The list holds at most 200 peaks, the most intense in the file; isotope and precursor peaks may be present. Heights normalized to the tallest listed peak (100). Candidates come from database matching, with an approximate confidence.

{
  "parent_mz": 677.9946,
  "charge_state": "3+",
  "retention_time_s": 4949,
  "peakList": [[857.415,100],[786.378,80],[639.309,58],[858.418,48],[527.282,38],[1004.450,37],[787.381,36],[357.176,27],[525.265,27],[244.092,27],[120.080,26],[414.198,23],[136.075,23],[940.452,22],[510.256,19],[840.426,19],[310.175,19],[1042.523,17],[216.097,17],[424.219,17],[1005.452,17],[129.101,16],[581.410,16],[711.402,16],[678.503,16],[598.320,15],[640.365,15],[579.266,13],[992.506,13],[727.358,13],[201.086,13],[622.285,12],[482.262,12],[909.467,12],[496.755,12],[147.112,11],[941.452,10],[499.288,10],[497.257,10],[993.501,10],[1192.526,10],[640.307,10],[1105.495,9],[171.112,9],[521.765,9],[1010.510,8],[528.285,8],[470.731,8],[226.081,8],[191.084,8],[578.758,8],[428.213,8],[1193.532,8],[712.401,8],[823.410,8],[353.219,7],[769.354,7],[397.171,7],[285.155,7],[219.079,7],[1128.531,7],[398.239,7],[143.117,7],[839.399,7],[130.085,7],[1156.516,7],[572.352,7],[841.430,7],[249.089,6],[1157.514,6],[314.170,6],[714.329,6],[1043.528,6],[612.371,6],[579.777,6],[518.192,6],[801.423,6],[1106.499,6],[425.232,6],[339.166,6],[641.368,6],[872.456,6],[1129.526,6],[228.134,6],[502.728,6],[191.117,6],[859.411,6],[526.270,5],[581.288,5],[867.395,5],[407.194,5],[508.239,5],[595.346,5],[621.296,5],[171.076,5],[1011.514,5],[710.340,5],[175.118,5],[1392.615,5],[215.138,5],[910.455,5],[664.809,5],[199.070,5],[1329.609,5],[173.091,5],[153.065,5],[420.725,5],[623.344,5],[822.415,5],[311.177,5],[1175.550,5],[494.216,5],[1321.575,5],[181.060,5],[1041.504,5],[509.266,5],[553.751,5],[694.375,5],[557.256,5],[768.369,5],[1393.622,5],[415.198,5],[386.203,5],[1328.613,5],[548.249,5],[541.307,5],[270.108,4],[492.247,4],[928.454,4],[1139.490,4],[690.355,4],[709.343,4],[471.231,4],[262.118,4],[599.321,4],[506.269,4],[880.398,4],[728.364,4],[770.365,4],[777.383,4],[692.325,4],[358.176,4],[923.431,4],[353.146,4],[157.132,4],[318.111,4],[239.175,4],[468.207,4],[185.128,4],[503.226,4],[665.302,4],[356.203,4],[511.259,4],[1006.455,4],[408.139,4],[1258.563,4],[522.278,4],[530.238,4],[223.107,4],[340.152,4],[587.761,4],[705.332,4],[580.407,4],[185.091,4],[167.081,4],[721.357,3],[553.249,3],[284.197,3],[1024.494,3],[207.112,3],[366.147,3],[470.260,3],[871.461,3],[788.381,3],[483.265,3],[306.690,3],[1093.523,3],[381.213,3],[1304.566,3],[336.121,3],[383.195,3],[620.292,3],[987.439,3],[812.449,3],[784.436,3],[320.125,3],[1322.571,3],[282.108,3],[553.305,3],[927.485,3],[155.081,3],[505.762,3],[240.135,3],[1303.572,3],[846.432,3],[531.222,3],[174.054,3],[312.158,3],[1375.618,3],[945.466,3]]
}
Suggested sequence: IGINEIAESTM(ox)AFNTNYK
Probability correct: 0.99
Mods: oxidation on M11
Calculated mass: 2030.9619 Da
Mass error: +0.0 ppm
Share of listed intensity explained: 68%
Bond coverage: 16 of 17
Protein: mitochondrial processing peptidase (KIW84_034697, A0A9D4Y4M4)
Taxon: Pisum sativum
Precursor neutral mass: 2030.962 Da
Order not fixed by the main ion series: I1-G2
Peak assignments:
* 120.080 = imm(F)
* 129.101 = y1-H2O
* 130.085 = y1-NH3
* 136.075 = imm(Y)
* 143.117 = a2
* 147.112 = y1
* 157.132 = internal-IA-CO
* 171.112 = b2
* 173.091 = internal-AE-CO
* 185.128 = internal-IA
* 191.084 = internal-M(ox)A-CO
* 201.086 = internal-AE
* 216.097 = internal-NT
* 219.079 = internal-M(ox)A
* 226.081 = internal-NE-H2O
* 228.134 = internal-IN
* 244.092 = internal-NE
* 249.089 = internal-TM(ox)
* 262.118 = internal-FN
* 284.197 = b3
* 285.155 = internal-GIN
* 310.175 = y2
* 311.177 = y2 isotope
* 314.170 = internal-EIA
* 318.111 = internal-STM(ox)-H2O
* 320.125 = internal-TM(ox)A
* 336.121 = internal-STM(ox)
* 339.166 = internal-INE-H2O
* 357.176 = internal-INE
* 358.176 = internal-INE isotope
* 366.147 = internal-M(ox)AF
* 381.213 = b4-NH3
* 398.239 = b4
* 407.194 = y3-NH3
* 414.198 = internal-GINE
* 415.198 = internal-GINE isotope
* 424.219 = y3
* 428.213 = internal-NEIA
* 470.260 = internal-INEI
* 470.731 = y8-CH4SO 2+
* 471.231 = y8-CH4SO 2+ isotope
* 494.216 = y8-NH3 2+
* 499.288 = a5
* 502.728 = y8 2+
* 503.226 = y8 2+ isotope
* 508.239 = y4-NH3
* 509.266 = b5-H2O
* 510.256 = b5-NH3
* 511.259 = b5-NH3 isotope
* 525.265 = y4
* 526.270 = y4 isotope
* 527.282 = b5
* 528.285 = b5 isotope
* 553.249 = y9 2+
* 553.751 = y9 2+ isotope
* 587.761 = y10-H2O 2+
* 612.371 = a6
* 621.296 = y5-H2O
* 622.285 = y5-NH3
* 623.344 = b6-NH3
* 639.309 = y5
* 640.307 = y5 isotope
* 640.365 = b6
* 641.368 = b6 isotope
* 694.375 = b7-NH3
* 711.402 = b7
* 712.401 = b7 isotope
* 768.369 = y6-H2O
* 769.354 = y6-NH3
* 786.378 = y6
* 787.381 = y6 isotope
* 788.381 = y6 2nd isotope
* 823.410 = b8-NH3
* 839.399 = y7-H2O
* 857.415 = y7
* 858.418 = y7 isotope
* 909.467 = b9-H2O
* 910.455 = b9-NH3
* 927.485 = b9
* 940.452 = y8-CH4SO
* 941.452 = y8-CH4SO isotope
* 1004.450 = y8
* 1005.452 = y8 isotope
* 1006.455 = y8 2nd isotope
* 1010.510 = b10-H2O
* 1011.514 = b10-H2O isotope
* 1041.504 = y9-CH4SO
* 1105.495 = y9
* 1106.499 = y9 isotope
* 1128.531 = y10-CH4SO
* 1129.526 = y10-CH4SO isotope
* 1175.550 = b11
* 1192.526 = y10
* 1193.532 = y10 isotope
* 1321.575 = y11
* 1322.571 = y11 isotope
* 1328.613 = y12-CH4SO
* 1329.609 = y12-CH4SO isotope
* 1392.615 = y12
* 1393.622 = y12 isotope

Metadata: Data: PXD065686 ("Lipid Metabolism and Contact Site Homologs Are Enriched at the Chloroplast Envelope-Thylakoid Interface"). The biological source of the sample is Lathyrus oleraceus. Digestion: trypsin. The instrument in this experiment was Orbitrap Eclipse.